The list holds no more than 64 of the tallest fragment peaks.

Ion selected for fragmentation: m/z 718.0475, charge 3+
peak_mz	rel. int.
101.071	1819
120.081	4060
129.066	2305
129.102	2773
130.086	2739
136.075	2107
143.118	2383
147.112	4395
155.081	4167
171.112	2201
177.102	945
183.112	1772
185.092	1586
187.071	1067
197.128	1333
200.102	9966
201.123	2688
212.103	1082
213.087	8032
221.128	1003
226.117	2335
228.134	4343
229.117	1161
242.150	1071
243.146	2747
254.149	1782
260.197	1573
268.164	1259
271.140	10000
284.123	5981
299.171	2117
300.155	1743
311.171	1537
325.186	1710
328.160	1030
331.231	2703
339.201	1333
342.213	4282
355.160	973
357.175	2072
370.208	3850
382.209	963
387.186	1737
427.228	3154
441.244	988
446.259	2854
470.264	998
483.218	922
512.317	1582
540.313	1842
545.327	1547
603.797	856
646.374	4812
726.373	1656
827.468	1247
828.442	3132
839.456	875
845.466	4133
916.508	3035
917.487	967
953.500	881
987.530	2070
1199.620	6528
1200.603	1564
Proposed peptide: AGAAVGIADINPDAAQATVDAIK
Confidence: 99%
Modified residues: none | Elemental formula: C92H154N26O33 | Intensity explained: 81% | Bonds covered: 17 of 22 | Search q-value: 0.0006 | Measured neutral mass: 2151.121 Da | Order not fixed by the main ion series: A1-G2, A8-D9, P12-A14, Q16-A17
Fragment annotation: 101.071 a2 | 129.066 b2 | 129.102 y1-H2O | 130.086 y1-NH3 | 143.118 internal-AV-CO | 147.112 y1 | 171.112 internal-AV | 183.112 internal-TV-H2O | 185.092 internal-PD-CO | 187.071 internal-AD | 200.102 b3 | 201.123 internal-TV | 212.103 internal-NP | 213.087 internal-PD | 228.134 internal-IN | 229.117 internal-DI | 242.150 internal-AAV | 243.146 a4 | 260.197 y2 | 271.140 b4 | 284.123 internal-PDA | 299.171 internal-GAAV | 300.155 internal-IAD | 325.186 internal-INP | 331.231 y3 | 342.213 a5 | 355.160 internal-PDAA | 357.175 internal-GIAD | 370.208 b5 | 387.186 internal-ATVD | 427.228 b6 | 446.259 y4 | 483.218 internal-PDAAQ | 512.317 a7 | 540.313 b7 | 545.327 y5 | 646.374 y6 | 726.373 b9 | 827.468 y8-H2O | 828.442 y8-NH3 | 839.456 b10 | 845.466 y8 | 916.508 y9 | 953.500 b11 | 1199.620 y12

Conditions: The peptides come from proteins digested with trypsin. The mass spectrometer used for acquisition was Q Exactive. Where isotope peaks gave a fragment's charge, it was converted to its singly charged m/z.